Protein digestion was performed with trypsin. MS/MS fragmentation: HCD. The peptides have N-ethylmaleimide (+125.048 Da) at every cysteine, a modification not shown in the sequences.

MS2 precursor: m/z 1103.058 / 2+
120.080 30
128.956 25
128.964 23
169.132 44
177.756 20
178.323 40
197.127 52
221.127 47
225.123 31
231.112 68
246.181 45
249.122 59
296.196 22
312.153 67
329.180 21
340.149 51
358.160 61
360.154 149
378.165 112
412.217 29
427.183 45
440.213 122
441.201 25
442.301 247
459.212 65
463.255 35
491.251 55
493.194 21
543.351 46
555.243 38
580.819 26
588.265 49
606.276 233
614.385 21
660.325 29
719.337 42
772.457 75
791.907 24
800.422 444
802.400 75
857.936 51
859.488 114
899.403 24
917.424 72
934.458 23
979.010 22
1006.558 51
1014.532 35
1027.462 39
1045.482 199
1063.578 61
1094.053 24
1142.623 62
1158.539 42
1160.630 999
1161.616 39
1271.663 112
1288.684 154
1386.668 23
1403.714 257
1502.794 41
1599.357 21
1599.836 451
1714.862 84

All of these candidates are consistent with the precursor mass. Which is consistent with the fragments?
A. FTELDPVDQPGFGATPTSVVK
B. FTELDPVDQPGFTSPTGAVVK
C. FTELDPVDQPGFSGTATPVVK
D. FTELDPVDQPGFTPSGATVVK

Choice C (FTELDPVDQPGFSGTATPVVK). Matches (b and y ions) = 21 for A, 21 for B, 24 for C and 21 for D.

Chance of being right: 0.99
Interpreted peaks:
imm(F): 120.080
int(PV-28): 169.132
int(PV): 197.127
a2: 221.127
b2-18: 231.112
y2: 246.181
b2: 249.122
int(PVV): 296.196
int(DPV): 312.153
int(ELD-18): 340.149
int(ELD): 358.160
b3-18: 360.154
b3: 378.165
int(DPVD): 427.183
int(PVDQ): 440.213
y4: 442.301
int(TELD): 459.212
a4: 463.255
b4: 491.251
y5: 543.351
y12^2+: 580.819
b5-18: 588.265
b5: 606.276
y6: 614.385
y8: 772.457
y16-17^2+: 791.907
y16^2+: 800.422
b7: 802.400
y17^2+: 857.936
y9: 859.488
b8: 917.424
y10: 1006.558
b9: 1045.482
y11: 1063.578
p-18^2+: 1094.053
y12-18: 1142.623
y12: 1160.630
y13-17: 1271.663
y13: 1288.684
y14: 1403.714
y15: 1502.794
y16: 1599.836
y17: 1714.862